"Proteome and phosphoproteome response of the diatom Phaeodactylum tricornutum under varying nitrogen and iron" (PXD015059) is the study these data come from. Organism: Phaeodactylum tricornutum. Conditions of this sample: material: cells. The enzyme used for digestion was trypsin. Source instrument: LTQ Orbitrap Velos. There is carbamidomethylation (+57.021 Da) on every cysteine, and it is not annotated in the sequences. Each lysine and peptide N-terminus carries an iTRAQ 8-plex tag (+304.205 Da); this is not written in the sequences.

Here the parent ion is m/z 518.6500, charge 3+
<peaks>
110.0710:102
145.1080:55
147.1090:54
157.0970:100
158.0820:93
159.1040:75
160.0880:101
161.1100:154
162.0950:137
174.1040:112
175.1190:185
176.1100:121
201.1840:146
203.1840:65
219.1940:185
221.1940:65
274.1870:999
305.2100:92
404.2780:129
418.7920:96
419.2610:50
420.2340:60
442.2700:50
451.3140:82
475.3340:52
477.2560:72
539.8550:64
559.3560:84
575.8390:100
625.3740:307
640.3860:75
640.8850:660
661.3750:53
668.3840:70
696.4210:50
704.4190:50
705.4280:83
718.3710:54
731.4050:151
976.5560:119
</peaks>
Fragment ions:
| m/z | ion |
|---|---|
| 274.19 | y2 |
| 640.89 | b6 2+ |
| 175.12 | y1 |
| 404.28 | b1 |
| 575.84 | y7 2+ |
| 418.79 | b2 2+ |
| 305.21 | whole tag |
| 539.86 | b4 2+ |
| 718.37 | y6 |
| 475.33 | b3 2+ |
Putative IDs:
1) VKIESDVR - secure, 99%
PTMs: only the fixed ones
Molecular formula: C54[13C]14H120N18[15N]2O20
Monoisotopic mass: 1552.9398 Da
Backbone bonds with an ion: 6 of 7
Order taken from the database: S5-D6